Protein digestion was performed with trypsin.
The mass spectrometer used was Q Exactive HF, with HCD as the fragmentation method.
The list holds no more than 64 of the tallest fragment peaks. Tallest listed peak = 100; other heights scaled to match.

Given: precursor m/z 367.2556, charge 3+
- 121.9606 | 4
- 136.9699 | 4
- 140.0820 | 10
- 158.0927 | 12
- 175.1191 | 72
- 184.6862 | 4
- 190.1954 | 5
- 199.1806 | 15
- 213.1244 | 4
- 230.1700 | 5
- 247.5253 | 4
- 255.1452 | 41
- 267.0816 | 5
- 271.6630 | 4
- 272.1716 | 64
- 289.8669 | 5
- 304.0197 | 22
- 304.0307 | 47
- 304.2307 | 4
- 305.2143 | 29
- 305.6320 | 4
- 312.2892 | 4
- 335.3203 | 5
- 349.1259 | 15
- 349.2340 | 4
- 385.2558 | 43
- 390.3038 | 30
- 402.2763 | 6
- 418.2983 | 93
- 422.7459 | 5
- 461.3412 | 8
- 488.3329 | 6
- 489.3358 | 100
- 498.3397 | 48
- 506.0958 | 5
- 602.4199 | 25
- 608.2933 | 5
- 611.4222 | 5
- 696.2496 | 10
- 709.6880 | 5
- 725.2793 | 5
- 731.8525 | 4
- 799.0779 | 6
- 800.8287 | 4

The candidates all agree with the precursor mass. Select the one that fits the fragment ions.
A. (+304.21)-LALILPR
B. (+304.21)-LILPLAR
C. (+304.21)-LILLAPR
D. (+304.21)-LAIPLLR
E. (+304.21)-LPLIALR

Pick A, (+304.21)-LALILPR. Ion types: b and y; matched: 8 for A, 2 for B, 3 for C, 6 for D and 2 for E.

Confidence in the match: 98%
Explained peaks:
ion	m/z
b2	489.3358
b1	418.2983
y1	175.1191
y2	272.1716
y4	498.3397
y3	385.2558
y2-NH3	255.1452
a1	390.3038
whole tag	305.2143
b3	602.4199
y1-NH3	158.0927
a2	461.3412
y5	611.4222